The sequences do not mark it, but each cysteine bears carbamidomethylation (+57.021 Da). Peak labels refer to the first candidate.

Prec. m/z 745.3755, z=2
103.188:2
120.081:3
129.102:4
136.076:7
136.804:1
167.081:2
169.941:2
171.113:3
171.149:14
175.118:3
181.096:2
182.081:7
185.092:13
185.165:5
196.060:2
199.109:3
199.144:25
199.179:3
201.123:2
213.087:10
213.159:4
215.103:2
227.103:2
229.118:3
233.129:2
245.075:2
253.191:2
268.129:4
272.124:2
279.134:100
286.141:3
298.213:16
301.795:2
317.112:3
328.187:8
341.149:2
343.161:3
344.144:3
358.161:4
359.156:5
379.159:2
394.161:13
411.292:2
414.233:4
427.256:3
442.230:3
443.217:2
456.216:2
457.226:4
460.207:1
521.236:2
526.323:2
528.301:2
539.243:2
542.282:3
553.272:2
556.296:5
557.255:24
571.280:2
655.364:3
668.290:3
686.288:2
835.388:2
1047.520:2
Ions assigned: y1 +Y = 182.08, y2 +P = 279.13, y3 +D = 394.16, y8 = 835.39, b2 +VV = 199.14, b3 +V = 298.21, b4 +L = 411.29, b5 +D = 526.32, b6 +E = 655.36, a2 = 171.15, int. PT-CO = 171.11, int. PT-H2O = 181.10, int. DP-CO = 185.09, int. VL-CO = 185.17, int. PT = 199.11, int. LD-CO = 201.12, int. DP = 213.09, int. VL = 213.16, int. VD = 215.10, int. EP = 227.10, int. LD = 229.12, int. DE = 245.08, int. PTS-H2O = 268.13, int. GVD = 272.12, int. PTS = 286.14, int. VLD = 328.19, int. PTSG = 343.16, int. LDE = 358.16, int. SGVD = 359.16, int. VVLD = 427.26, int. PTSGV = 442.23, int. VLDE = 457.23, int. PTSGVD = 557.26, Y immonium = 136.08
Suggested sequence: VVVLDEPTSGVDPY
P(correct): 0.99
Next best: none in contention
Formula: C67H104N14O24
Calculated mass: 1488.7348 Da
Precursor error: +1.1 ppm
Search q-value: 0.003
Neutral mass: 1488.736 Da
Termini: one end was not made by the enzyme
Residues the ladder does not order: P7-V11

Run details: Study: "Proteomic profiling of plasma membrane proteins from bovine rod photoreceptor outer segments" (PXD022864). Species listed for the study: Bos taurus and Mus musculus. Recorded for this sample: material: retina serial section; section number: 2. Digestion protease: trypsin. These are HCD spectra acquired on Q Exactive HF.